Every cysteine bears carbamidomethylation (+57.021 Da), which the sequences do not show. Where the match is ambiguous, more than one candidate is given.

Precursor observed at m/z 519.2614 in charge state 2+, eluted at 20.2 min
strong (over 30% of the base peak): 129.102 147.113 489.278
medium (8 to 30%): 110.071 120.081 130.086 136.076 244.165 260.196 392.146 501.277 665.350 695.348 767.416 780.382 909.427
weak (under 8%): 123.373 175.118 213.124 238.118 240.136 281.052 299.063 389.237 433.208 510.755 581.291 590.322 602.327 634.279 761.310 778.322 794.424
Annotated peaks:
147.11 y_1 +K
260.20 y_2 +L
389.24 y_3 +E
665.35 y_5 +FE
780.38 y_6 +D
909.43 y_7 +E
778.32 b_6
129.10 y_1-H2O
130.09 y_1-NH3
240.14 b_2-H2O
761.31 b_6-NH3
510.76 precursor-NH3++
392.15 int(EDF)
120.08 F immonium
Candidates, best first:
#1 KEDFEELK (very strong, 99%)
Mods: none
Molecular formula: C46H72N10O17
Precursor mass error: +0.5 ppm
Explained intensity: 50%
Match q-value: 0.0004

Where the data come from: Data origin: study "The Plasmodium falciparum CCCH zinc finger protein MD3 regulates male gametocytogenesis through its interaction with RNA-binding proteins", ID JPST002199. Recorded for this sample: organism: Plasmodium falciparum. Digestion was done with trypsin. Fragmentation was carried out by HCD.